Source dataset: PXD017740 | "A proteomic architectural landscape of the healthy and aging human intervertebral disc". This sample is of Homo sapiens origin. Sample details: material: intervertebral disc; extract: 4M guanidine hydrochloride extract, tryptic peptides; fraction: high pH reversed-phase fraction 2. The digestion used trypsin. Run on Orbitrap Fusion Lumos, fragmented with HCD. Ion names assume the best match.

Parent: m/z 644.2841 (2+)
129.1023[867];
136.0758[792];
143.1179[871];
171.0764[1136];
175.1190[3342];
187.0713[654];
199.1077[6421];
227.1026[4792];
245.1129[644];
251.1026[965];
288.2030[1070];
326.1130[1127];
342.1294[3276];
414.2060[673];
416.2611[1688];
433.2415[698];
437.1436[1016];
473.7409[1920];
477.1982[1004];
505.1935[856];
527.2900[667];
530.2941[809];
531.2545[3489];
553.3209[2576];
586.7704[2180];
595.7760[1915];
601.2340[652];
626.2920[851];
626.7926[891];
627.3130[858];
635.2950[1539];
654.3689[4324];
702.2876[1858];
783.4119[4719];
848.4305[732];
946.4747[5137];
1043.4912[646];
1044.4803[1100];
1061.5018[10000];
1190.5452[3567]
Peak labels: 175.12 y1, 702.29 y5, 326.11 y2, 437.14 y3-NH3, 187.07 b2, 601.23 y4
Leading candidate: ADAGTAVTFQC(+47.98)R, 40% / something else, 60%
Measured neutral mass: 1286.554 Da